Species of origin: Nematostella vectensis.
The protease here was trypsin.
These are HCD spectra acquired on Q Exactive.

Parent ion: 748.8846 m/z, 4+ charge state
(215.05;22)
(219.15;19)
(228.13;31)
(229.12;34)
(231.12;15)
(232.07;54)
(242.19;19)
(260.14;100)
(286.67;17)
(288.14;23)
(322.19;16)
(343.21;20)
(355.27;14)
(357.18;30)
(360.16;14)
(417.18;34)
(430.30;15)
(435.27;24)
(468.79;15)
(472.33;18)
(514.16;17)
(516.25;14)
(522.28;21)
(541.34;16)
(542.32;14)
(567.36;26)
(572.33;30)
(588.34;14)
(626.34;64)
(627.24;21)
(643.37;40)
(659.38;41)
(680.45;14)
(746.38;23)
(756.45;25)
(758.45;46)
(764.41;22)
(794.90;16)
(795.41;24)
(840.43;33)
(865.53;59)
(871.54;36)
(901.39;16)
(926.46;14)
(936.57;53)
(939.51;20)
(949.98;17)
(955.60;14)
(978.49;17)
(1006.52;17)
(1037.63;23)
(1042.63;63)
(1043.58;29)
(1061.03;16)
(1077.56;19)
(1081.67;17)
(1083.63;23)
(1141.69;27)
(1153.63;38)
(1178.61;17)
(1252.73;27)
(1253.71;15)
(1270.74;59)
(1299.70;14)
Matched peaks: 430.30 y4, 567.36 y5 +H, 680.45 y6 +I, 865.53 y8 +GQ, 936.57 y9 +A, 468.79 y9++, 1083.63 y10 +F, 542.32 y10++, 1299.70 y12 +SE, 764.41 y14++ +PM, 231.12 b2 +MV, 417.18 b3 +E(cam), 516.25 b4 +V
Match: MVE(cam)VLAEEAHVVTPMSEFAGQIHAIVK
Match confidence: speculative
Alternatives: (cam)-MVEVLAEEAHVVTPMSEFAGQIHAIVK (speculative)
Too few site-determining ions to place the modification firmly.